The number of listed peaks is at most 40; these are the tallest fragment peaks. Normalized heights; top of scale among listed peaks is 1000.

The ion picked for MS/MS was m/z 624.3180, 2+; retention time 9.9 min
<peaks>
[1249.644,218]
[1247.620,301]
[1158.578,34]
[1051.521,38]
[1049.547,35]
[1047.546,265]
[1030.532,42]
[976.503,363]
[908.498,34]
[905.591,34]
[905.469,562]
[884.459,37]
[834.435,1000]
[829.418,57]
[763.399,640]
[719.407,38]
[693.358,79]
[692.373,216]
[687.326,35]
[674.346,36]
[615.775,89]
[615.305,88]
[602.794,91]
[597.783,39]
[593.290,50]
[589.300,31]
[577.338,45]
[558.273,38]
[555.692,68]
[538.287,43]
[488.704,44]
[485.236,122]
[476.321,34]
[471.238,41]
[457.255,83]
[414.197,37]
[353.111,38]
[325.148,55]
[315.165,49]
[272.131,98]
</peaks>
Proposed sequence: AEAAAAADTTVTR
Estimated confidence: very strong
Alternative assignments: none in contention
Elemental formula: C50H86N16O21 | Monoisotopic mass: 1246.6153 Da | Precursor mass error: +4.9 ppm | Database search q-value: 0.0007 | Observed mass: 1246.621 Da | Residues whose order the peaks leave open: A1-E2, A7-D8, T9-R13
Matched peaks:
ion	m/z
y(5)	577.338
y(7)	763.399
y(8)	834.435
y(9)	905.469
y(10)	976.503
y(11)	1047.546
b(5)	414.197
b(6)	485.236
y(6)-H2O	674.346
y(11)-NH3	1030.532
y(12)-H2O	1158.578
b(4)-H2O	325.148
prec-H2O²⁺	615.305
prec	1247.620

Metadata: The biological source of the sample is Phytophthora nicotianae. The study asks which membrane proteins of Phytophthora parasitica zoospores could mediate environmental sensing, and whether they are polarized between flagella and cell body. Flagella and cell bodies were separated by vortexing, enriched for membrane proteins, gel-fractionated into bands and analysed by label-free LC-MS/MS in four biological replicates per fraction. Sample conditions: material: zoospore cell body membrane fraction; time: zoospore stage; medium: V8 liquid medium, then 2% water agar for 7 days, zoospores released in water; extract: membrane-enriched (Mem-PER), SDS-PAGE gel band in-gel tryptic digest. Digestion protease: trypsin. Measurements were performed with timsTOF Pro as the instrument.